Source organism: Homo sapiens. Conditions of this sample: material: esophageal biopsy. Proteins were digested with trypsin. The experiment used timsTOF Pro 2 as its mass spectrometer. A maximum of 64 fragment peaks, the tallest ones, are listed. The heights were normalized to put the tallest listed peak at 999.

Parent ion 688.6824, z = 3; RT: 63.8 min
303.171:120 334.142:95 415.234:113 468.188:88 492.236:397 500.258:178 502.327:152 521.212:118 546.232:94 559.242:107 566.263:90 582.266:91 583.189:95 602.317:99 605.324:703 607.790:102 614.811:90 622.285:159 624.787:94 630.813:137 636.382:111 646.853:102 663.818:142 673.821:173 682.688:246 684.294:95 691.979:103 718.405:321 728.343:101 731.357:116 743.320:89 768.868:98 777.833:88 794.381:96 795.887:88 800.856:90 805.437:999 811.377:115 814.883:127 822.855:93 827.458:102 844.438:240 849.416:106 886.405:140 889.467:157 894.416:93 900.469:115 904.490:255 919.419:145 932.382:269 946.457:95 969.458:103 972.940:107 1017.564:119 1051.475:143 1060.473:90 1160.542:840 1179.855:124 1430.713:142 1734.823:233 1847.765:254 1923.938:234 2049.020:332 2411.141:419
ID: VGKETSELGGSDVSILDTTR, high
Mods: none | Molecular formula: C85H146N24O35 | Precursor error: -6.2 ppm | Explained intensity: 37% | Bonds covered: 8 of 19 | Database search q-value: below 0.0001 | Protein's organism: Homo sapiens | Neutral mass: 2063.025 Da
Fragment matches: y5^2+ 303.171, y4 492.236, b6 602.317, y5 605.324, b14^2+ 673.821, parent-H2O^3+ 682.688, y6 718.405, b7 731.357, y7 805.437, b8 844.438, b12 1160.542